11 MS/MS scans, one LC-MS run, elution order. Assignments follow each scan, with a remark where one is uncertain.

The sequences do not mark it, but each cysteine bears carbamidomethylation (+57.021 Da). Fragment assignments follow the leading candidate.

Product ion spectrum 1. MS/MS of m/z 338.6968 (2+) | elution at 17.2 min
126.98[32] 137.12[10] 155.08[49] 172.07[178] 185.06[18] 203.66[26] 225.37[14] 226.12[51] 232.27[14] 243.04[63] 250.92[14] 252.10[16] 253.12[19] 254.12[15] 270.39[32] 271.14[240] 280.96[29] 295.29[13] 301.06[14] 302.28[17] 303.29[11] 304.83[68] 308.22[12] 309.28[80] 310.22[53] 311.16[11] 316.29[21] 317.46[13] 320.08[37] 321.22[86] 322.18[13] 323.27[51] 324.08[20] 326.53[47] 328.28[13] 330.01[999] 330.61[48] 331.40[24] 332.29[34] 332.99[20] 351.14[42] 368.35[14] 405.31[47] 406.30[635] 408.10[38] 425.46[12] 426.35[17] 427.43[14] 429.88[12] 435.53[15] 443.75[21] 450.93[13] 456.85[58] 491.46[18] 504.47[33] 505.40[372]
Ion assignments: 309.28: y3 | 406.30: y4 | 203.66: y4^2 | 505.40: y5 | 172.07: b2 | 271.14: b3 | 351.14: b4-NH3 | 330.01: precursor-H2O^2
Top candidate: GNVPGPK(+8.01)
Confidence: secure, 99%
Other possibilities: nothing close

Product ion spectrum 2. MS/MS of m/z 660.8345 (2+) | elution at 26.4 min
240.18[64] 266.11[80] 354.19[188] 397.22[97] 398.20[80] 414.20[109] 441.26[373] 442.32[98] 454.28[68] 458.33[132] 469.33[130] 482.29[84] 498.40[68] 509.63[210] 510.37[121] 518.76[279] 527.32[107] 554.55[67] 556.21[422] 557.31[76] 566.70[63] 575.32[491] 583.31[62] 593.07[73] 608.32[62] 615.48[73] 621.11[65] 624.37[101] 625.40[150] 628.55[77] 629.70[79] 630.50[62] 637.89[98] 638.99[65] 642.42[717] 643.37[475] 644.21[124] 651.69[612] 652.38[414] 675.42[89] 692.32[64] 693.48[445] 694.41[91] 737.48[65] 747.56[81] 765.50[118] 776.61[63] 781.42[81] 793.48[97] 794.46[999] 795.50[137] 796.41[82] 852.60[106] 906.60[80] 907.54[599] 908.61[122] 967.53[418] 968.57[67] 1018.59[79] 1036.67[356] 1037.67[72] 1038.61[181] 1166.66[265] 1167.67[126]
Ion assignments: 354.19: y3 | 469.33: y4 | 556.21: y5 | 693.48: y6 | 794.46: y7 | 907.54: y8 | 454.28: y8^2 | 1036.67: y9 | 518.76: y9^2 | 575.32: y10^2 | 414.20: b4 | 527.32: b5 | 628.55: b6 | 765.50: b7 | 852.60: b8 | 967.53: b9 | 1038.61: b10 | 1166.66: b11 | 675.42: y6-H2O | 1018.59: y9-H2O | 397.22: b4-NH3 | 510.37: b5-NH3 | 737.48: a7 | 651.69: precursor-H2O^2 | 557.31: y5 M+1 | 694.41: y6 M+1 | 795.50: y7 M+1 | 908.61: y8 M+1 | 968.57: b9 M+1 | 1037.67: y9 M+1 | 1167.67: b11 M+1
Top candidate: GNIEITHSDAQK(+8.01)
Confidence: secure, 99%
Other possibilities: nothing close

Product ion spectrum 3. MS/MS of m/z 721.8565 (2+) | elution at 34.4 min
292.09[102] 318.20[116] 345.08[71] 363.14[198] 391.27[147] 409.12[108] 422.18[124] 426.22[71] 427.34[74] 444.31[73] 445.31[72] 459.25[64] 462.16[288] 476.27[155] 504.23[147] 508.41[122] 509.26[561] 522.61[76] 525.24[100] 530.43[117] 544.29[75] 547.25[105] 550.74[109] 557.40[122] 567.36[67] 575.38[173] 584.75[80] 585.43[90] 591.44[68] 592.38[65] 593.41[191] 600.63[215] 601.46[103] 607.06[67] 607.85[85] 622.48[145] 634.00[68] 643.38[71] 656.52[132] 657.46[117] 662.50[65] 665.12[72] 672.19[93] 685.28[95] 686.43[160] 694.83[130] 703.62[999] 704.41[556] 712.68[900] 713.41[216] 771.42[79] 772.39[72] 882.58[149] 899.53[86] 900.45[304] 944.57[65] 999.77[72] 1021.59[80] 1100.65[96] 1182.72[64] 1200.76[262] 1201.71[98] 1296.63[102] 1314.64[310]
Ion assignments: 900.45: y8 | 1100.65: y10 | 550.74: y10^2 | 600.63: y11^2 | 1314.64: y12 | 1182.72: y11-NH3 | 591.44: y11-H2O^2 | 1296.63: y12-H2O | 525.24: b5-H2O | 712.68: precursor-H2O^2
Top candidate: QDVTVDQVNSAMK(+8.01)
Confidence: secure, 98%
Other possibilities: nothing close

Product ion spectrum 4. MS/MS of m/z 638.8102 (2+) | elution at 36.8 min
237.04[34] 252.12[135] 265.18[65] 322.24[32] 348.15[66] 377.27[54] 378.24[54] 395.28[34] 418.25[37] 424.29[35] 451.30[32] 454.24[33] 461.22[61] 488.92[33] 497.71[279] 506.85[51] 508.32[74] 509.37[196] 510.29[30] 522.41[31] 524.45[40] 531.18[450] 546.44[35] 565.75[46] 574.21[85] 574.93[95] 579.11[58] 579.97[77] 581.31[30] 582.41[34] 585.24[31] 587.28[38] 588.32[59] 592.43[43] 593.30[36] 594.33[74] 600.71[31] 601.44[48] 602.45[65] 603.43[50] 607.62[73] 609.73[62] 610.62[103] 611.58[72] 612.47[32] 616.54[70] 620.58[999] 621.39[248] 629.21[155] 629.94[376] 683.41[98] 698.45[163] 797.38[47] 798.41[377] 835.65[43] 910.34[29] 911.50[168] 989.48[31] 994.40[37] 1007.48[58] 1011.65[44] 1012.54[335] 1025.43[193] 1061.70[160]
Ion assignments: 252.12: y2 | 454.24: y4 | 582.41: y5 | 683.41: y6 | 798.41: y7 | 911.50: y8 | 1012.54: y9 | 265.18: b2 | 594.33: b5 | 1025.43: b9 | 497.71: y9-H2O^2 | 348.15: b3-H2O | 461.22: b4-H2O | 1007.48: b9-H2O | 451.30: a4 | 629.94: precursor-H2O^2
Top candidate: YTTIDTQSDPK(+8.01)
Confidence: secure, 99%
Other possibilities: nothing close

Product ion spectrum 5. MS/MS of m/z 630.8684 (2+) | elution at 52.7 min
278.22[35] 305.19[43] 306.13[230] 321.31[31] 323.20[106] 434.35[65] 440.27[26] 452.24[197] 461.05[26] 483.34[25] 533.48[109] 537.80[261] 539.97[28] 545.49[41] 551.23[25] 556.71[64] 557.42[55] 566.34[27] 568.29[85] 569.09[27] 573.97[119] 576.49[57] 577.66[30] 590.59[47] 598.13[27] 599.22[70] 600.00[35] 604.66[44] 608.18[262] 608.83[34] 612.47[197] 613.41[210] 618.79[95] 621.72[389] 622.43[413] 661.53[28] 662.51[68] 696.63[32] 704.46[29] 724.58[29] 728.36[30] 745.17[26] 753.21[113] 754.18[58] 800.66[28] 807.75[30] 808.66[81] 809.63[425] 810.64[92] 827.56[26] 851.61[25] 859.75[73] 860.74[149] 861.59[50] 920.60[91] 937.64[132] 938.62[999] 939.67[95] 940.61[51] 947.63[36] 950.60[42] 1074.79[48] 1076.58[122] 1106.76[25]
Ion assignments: 321.31: y2 | 533.48: y4 | 662.51: y5 | 809.63: y6 | 938.62: y7 | 1074.79: y8 | 537.80: y8^2 | 323.20: b2 | 452.24: b3 | 599.22: b4 | 728.36: b5 | 827.56: b6 | 1076.58: b8 | 920.60: y7-H2O | 305.19: b2-H2O | 306.13: b2-NH3 | 621.72: precursor-H2O^2 | 810.64: y6 M+1 | 939.67: y7 M+1
Top candidate: WK(+8.01)EFEVIK(+8.01)R(+10.01)
Confidence: secure, 99%
Other possibilities: nothing close

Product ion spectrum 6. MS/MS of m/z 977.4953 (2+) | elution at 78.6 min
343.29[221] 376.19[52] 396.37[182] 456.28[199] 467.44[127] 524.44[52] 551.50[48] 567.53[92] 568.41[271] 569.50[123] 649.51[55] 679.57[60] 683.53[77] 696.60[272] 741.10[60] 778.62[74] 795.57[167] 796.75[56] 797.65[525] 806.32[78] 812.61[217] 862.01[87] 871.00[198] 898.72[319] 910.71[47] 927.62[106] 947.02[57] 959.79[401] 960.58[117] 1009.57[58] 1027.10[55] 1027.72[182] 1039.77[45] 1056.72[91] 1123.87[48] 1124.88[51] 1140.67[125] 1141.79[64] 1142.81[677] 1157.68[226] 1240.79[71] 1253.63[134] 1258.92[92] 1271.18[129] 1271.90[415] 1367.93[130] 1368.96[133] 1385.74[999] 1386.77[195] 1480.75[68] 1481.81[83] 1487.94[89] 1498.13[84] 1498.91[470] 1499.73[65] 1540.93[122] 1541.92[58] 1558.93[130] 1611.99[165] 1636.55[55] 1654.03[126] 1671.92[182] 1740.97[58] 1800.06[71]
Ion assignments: 396.37: y3 | 467.44: y4 | 568.41: y5 | 696.60: y6 | 797.65: y7 | 898.72: y8 | 1027.72: y9 | 1142.81: y10 | 1271.90: y11 | 1385.74: y12 | 1498.91: y13 | 1611.99: y14 | 1740.97: y15 | 871.00: y15^2 | 343.29: b3 | 456.28: b4 | 569.50: b5 | 683.53: b6 | 812.61: b7 | 927.62: b8 | 1056.72: b9 | 1157.68: b10 | 1487.94: b13 | 1558.93: b14 | 1671.92: b15 | 1800.06: b16 | 679.57: y6-NH3 | 1009.57: y9-H2O | 1480.75: y13-H2O | 1481.81: y13-NH3 | 741.10: y13-H2O^2 | 795.57: b7-NH3 | 910.71: b8-NH3 | 1140.67: b10-NH3 | 1240.79: b11-H2O | 1540.93: b14-H2O | 1654.03: b15-H2O | 796.75: b7-NH3 M+1 | 1141.79: b10-NH3 M+1 | 1499.73: y13 M+1
Top candidate: NVEILNEDETTQTALQK(+8.01)
Confidence: secure, 99%
Other possibilities: nothing close

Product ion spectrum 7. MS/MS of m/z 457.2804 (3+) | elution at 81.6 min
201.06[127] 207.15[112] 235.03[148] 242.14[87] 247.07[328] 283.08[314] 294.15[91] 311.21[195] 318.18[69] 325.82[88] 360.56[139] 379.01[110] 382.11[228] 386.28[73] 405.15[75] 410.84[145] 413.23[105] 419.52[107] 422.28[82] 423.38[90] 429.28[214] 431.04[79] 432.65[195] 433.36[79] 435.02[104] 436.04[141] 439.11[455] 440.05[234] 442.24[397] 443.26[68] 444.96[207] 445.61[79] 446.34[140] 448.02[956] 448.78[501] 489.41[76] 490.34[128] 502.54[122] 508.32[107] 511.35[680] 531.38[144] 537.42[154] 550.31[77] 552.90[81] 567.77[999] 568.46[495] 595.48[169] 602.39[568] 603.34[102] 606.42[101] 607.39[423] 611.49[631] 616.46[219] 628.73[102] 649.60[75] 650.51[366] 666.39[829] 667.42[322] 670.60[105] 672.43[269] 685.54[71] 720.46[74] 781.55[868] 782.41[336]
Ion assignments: 550.31: y6 | 607.39: y7 | 720.46: y8 | 602.39: y13^2 | 537.42: b5 | 650.51: b6 | 325.82: b6^2 | 382.11: b7^2 | 410.84: b8^2 | 446.34: b9^2 | 531.38: b11^2
Top candidate: R(+10.01)ADAILLGAIGGPK(+8.01)
Confidence: uncertain, 55%
Other possibilities: something unlisted (uncertain, 45%)

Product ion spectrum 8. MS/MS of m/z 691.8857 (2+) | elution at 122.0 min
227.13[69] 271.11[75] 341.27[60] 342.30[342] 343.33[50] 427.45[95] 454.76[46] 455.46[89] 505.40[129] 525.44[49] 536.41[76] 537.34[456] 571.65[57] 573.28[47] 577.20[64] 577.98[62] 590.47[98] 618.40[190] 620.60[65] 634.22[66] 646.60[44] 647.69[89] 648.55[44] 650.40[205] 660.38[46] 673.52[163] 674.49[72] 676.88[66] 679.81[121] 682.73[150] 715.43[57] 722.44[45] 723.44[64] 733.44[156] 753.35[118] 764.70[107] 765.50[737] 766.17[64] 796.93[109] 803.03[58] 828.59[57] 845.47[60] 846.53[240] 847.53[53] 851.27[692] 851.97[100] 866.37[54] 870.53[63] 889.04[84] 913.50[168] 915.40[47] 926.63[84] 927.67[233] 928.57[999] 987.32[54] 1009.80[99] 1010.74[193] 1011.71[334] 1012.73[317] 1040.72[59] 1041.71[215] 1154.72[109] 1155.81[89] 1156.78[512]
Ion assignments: 537.34: y5 | 650.40: y6 | 765.50: y7 | 928.57: y8 | 1041.71: y9 | 1156.78: y10 | 227.13: b2 | 342.30: b3 | 455.46: b4 | 618.40: b5 | 733.44: b6 | 846.53: b7 | 715.43: b6-H2O | 828.59: b7-H2O | 1040.72: b9-H2O | 427.45: a4 | 590.47: a5 | 847.53: b7 M+1
Top candidate: LLDLYDIPDVAK(+8.01)
Confidence: secure, 99%
Other possibilities: nothing close

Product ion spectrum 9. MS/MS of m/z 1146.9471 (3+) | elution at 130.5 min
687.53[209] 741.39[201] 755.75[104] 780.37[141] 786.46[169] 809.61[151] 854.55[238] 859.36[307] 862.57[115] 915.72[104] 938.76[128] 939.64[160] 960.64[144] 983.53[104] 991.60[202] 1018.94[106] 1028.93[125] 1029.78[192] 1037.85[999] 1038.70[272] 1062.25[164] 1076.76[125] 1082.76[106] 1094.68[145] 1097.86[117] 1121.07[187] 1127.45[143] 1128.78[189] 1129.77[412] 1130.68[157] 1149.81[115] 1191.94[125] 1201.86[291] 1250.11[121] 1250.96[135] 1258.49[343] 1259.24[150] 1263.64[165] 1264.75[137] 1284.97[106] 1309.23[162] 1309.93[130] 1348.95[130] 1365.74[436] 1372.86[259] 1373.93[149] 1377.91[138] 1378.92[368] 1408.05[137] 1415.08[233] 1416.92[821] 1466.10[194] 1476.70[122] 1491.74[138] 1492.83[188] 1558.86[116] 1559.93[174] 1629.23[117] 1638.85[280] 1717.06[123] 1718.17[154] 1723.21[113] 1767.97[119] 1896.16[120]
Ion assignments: 741.39: y6 | 854.55: y7 | 991.60: y8 | 1201.86: y10 | 1558.86: y14 | 1717.06: y16 | 859.36: y16^2 | 1037.85: y19^2 | 1258.49: y23^2 | 1466.10: y27^2 | 1365.74: b13 | 960.64: b19-H2O^2 | 915.72: y17^2 or y25^3 | 1372.86: y12 or y25^2 | 1718.17: y16 M+1
Top candidate: K(+8.01)DLSGVSQTQISLPFISAGENGPLHLEVNLTR(+10.01)
Confidence: probable, 90%
Other possibilities: nothing close

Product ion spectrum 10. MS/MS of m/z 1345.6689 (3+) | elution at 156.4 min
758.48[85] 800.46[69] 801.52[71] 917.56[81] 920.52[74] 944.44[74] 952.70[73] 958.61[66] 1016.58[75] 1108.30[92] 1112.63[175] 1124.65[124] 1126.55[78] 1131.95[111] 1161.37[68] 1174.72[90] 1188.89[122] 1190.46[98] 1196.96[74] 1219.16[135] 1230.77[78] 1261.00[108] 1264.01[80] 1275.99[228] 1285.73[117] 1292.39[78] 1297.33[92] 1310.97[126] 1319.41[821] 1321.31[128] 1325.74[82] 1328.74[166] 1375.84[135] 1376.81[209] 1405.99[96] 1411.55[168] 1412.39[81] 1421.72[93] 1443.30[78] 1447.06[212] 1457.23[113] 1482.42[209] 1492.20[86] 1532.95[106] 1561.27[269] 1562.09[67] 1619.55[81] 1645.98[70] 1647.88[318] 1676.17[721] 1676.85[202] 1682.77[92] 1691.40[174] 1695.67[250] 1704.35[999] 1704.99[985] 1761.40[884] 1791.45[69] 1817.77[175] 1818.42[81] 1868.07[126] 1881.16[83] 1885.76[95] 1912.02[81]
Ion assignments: 1016.58: y17^2 | 917.56: b16^2 | 1695.67: b30^2
Top candidate: QINGLSK(+8.01)NEM(+15.99)TELANR(+10.01)AVDCATQEEVIELVNNYVK(+8.01)
Confidence: uncertain, 45%
Other possibilities: something unlisted (uncertain, 55%)

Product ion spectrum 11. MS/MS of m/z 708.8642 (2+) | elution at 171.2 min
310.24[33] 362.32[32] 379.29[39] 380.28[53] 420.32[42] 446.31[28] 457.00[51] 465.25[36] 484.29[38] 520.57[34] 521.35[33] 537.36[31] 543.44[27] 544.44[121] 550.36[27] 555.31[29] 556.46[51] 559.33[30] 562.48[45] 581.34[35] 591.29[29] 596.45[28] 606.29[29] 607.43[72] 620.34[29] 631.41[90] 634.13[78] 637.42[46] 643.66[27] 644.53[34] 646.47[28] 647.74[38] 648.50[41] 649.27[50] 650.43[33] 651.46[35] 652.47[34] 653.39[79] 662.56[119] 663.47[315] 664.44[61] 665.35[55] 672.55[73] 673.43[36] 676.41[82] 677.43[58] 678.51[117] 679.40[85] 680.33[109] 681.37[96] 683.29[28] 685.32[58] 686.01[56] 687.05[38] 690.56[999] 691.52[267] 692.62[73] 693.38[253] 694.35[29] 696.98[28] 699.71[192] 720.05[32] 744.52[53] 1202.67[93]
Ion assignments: 484.29: y4 | 631.41: y5 | 744.52: y6 | 544.44: y9^2 | 1202.67: y10 | 699.71: precursor-H2O^2
Top candidate: TIDDDLLFDIAR(+10.01)
Confidence: outside chance, 35%
Other possibilities: something unlisted (favoured, 65%)

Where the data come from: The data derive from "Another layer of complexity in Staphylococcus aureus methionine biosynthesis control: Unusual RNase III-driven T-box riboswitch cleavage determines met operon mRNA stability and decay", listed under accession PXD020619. Species of origin: Staphylococcus aureus subsp. aureus str. Newman. The proteins had been digested by trypsin. Acquired with CID fragmentation. MS2 resolution: low (0.5 m/z tolerance).